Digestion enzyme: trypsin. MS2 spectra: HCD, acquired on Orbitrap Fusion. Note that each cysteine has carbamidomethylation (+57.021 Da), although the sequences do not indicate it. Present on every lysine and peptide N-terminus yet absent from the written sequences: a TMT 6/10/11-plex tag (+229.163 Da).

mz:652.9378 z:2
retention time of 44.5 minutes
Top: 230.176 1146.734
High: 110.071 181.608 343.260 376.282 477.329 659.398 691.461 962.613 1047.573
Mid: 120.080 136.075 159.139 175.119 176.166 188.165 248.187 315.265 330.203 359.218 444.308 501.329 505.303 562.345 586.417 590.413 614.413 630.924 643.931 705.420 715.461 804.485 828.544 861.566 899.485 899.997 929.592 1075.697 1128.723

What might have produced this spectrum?
  LTGITLTK, probability 0.99

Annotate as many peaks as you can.
315.265 a1; 343.260 b1; 376.282 y1; 444.308 b2; 477.329 y2; 501.329 b3; 586.417 a4; 590.413 y3; 614.413 b4; 643.931 p-18^2+; 691.461 y4; 715.461 b5; 828.544 b6; 861.566 y6; 929.592 b7; 962.613 y7

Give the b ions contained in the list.
b1, b2, b3, b4, b5, b6 and b7.

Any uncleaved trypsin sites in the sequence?
No.